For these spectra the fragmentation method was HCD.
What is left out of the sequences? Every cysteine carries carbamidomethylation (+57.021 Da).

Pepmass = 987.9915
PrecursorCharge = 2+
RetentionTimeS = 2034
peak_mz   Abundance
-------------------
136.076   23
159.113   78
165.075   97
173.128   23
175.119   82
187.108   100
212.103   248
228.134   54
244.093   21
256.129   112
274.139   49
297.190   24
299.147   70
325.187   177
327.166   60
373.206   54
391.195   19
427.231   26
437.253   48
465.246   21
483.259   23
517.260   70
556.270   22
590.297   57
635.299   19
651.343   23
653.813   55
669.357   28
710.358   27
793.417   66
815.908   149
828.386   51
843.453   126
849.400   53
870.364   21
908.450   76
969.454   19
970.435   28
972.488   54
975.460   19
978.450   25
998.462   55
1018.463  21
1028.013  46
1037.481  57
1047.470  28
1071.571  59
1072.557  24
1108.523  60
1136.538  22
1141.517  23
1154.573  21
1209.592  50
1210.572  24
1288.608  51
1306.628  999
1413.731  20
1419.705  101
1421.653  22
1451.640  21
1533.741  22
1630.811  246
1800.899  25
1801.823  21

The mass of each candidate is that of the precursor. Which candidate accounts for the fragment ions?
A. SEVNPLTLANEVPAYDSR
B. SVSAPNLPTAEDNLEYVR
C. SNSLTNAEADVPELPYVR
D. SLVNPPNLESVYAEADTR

B
Looking at matched b and y ions, we get 2 for A, 19 for B, 3 for C and 3 for D.

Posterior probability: 99%
Matched peaks: 136.076 imm. Y; 159.113 a2+; 175.119 y1+; 187.108 b2+; 212.103 PN internal; 228.134 NL internal; 256.129 b3-H2O+; 274.139 b3+; 325.187 PNL internal; 327.166 b4-H2O+; 437.253 y3+; 556.270 b6+; 651.343 b7-H2O+; 653.813 y11++; 669.357 b7+; 710.358 y12++; 793.417 y6+; 815.908 y14++; 908.450 y7+; 1037.481 y8+; 1108.523 y9+; 1209.592 y10+; 1288.608 y11-H2O+; 1306.628 y11+; 1419.705 y12+; 1533.741 y13+; 1630.811 y14+; 1800.899 b17+